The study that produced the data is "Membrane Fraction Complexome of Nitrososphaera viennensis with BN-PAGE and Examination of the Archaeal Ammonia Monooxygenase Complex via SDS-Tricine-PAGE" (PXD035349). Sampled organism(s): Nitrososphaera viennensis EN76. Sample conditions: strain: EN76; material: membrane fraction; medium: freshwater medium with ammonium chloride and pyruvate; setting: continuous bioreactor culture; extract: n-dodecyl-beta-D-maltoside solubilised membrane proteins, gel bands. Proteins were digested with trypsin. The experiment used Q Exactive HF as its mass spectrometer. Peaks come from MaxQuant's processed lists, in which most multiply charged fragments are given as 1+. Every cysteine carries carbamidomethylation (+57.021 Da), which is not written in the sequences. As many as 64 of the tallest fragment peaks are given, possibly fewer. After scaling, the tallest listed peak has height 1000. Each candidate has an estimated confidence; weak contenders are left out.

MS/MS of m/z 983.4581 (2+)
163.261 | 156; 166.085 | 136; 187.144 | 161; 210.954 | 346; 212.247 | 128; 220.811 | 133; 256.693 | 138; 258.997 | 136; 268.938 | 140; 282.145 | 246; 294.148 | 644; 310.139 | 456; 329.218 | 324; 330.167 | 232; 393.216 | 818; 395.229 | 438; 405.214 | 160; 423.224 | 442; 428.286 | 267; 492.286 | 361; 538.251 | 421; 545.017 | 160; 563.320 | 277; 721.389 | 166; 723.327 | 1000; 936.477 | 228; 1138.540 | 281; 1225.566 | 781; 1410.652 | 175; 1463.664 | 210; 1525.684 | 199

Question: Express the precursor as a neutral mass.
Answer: 1964.902 Da, which is the difference m/z − 1.00728 multiplied by 2.

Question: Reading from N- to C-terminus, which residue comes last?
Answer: Lysine, written K.

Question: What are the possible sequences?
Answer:
1. EPTLDNASSDSQSAAVVM(ox)K, confident

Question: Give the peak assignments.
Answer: y2 at 294.148; b3-18 at 310.139; y3-64 at 329.218; internal TLD at 330.167; y3 at 393.216; b4-18 at 423.224; y4-64 at 428.286; y4 at 492.286; b5-18 at 538.251; y5 at 563.320; y7 at 721.389; b7-18 at 723.327; y9 at 936.477; y11 at 1138.540; y12 at 1225.566; y14 at 1410.652; y15 at 1525.684